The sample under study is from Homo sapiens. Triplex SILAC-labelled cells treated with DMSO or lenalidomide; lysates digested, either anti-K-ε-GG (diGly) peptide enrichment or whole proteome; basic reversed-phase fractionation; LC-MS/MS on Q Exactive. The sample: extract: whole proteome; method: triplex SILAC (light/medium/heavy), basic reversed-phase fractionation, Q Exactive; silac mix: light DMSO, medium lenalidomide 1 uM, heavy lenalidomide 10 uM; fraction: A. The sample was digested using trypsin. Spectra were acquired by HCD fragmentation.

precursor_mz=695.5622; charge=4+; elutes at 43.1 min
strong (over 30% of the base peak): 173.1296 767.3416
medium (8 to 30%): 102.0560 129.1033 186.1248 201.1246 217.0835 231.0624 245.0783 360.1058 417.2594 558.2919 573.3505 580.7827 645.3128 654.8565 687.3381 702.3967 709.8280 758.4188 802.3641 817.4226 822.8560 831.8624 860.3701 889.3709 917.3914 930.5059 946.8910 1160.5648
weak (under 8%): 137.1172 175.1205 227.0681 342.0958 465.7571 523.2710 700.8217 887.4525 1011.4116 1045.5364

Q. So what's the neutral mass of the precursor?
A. 2778.220 Da; that is (m/z − 1.00728) times 4.

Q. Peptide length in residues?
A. Residue count: 26.

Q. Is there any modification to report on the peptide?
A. None.

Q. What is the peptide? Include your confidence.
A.
1. SLGKDGSLEDDEDEEDDLDEGVGGKR, probability 99%

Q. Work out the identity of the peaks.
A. imm E 102.0560; a2 173.1296; y1 175.1205; internal GK 186.1248; b2 201.1246; internal ED-CO 217.0835; internal ED-H2O 227.0681; internal DD 231.0624; internal ED 245.0783; internal EDD-H2O 342.0958; internal EDD 360.1058; y4 417.2594; y9 2+ 465.7571; y10 2+ 523.2710; b6 558.2919; y6 573.3505; y11 2+ 580.7827; y13-H2O 2+ 700.8217; y7 702.3967; y13 2+ 709.8280; y14 2+ 767.3416; y8 817.4226; y15-H2O 2+ 822.8560; y15 2+ 831.8624; y24 3+ 860.3701; b9 887.4525; y16 2+ 889.3709; y9 930.5059; y17 2+ 946.8910; y18 2+ 1011.4116; y10 1045.5364; y11 1160.5648

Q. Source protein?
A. General transcription factor 3C polypeptide 1 (GTF3C1, Q12789), residues 1605 to 1630.

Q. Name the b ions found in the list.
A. b2, b6 and b9.